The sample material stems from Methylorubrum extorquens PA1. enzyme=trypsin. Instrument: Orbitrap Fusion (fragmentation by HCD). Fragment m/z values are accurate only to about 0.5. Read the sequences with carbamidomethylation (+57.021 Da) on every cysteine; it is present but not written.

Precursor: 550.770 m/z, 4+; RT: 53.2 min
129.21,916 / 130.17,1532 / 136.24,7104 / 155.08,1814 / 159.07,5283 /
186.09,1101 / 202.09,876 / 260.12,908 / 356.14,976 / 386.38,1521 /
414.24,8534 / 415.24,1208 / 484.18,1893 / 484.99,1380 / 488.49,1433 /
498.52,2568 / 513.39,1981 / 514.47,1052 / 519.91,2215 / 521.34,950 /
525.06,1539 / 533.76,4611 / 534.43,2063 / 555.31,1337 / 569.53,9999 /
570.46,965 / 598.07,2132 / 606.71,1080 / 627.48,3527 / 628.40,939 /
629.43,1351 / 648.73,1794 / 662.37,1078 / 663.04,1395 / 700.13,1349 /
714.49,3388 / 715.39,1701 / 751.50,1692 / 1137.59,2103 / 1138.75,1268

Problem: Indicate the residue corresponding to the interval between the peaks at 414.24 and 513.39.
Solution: The step is 99.15; valine (V) has residue mass 99.07 and matches it.

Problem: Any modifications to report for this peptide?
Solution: The answer is no.

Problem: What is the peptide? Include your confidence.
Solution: VGAQHSHDYAAWYSNVPGLK (confidence 0.99)

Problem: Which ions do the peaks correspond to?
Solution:
m/z 260.12: y2
m/z 414.24: y4
m/z 513.39: y5
m/z 627.48: y6
m/z 714.49: y7
m/z 498.52: b9^2+
m/z 533.76: b10^2+
m/z 1137.59: b11
m/z 569.53: b11^2+
m/z 662.37: b12^2+
m/z 130.17: y1-NH3
m/z 129.21: a2 or y1-H2O
m/z 356.14: b4 or b10^3+
m/z 136.24: imm(Y)
m/z 159.07: imm(W)
m/z 415.24: y4 iso1
m/z 628.40: y6 iso1
m/z 715.39: y7 iso1
m/z 1138.75: b11 iso1